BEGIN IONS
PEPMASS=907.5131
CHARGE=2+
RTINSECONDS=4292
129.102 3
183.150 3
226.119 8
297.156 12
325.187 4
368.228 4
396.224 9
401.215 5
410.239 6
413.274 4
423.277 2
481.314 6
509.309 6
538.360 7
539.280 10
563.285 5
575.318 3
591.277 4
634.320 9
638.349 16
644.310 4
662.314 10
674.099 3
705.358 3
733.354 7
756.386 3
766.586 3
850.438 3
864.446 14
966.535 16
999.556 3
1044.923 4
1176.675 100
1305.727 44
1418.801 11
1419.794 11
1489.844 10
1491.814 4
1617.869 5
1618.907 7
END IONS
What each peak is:
966.535 y8
1176.675 y10
1305.727 y11
1418.801 y12
1489.844 y13
325.187 b3
396.224 b4
509.309 b5
638.349 b6
368.228 a4
481.314 a5
226.119 internal-PQ
297.156 internal-PQA
410.239 internal-PQAL
539.280 internal-PQALE
1419.794 y12 13C
Candidate: VPQALEPLPIVYYVGR
Posterior probability: 90%
Formula: C87H136N20O22 | Precursor mass error: -1.2 ppm | Intensity explained: 70% | Backbone bonds with an ion: 5 of 15 | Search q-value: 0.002 | Protein's organism: Homo sapiens | Stretches of unproven order: V1-Q3, P7-L8, P9-R16

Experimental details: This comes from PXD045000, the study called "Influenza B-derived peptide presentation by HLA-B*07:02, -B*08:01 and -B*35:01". Origin (species): Homo sapiens. Experimental condition: strain: C1R.B*07:02; material: B-lymphoblastoid cells; genotype: transfected with HLA-B*07:02; treatment: uninfected; extract: HLA class I peptides immunopurified with W6/32 antibody; fraction: pool 1. The peptides were measured without protease digestion. These spectra were measured on Q Exactive.